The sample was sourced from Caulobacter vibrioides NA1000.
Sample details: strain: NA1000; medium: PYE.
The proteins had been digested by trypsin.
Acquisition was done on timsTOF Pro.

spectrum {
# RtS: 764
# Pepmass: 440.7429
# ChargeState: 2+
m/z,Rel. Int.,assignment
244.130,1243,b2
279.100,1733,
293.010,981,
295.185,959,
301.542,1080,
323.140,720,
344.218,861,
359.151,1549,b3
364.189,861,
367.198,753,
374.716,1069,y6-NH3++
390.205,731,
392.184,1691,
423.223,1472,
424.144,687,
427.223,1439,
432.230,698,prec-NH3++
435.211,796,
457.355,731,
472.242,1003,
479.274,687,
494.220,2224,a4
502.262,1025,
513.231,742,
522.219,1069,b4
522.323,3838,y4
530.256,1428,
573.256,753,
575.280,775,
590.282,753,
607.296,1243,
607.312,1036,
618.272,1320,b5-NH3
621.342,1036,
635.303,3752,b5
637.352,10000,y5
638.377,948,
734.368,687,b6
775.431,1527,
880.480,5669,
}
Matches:
- DKDYIVK, 98%
Mods: none
Chemical formula: C40H65N9O13
Calculated mass: 879.4702 Da
Precursor mass error: +1.2 ppm
Backbone bonds with an ion: 5 of 6
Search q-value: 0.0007
Observed mass: 879.471 Da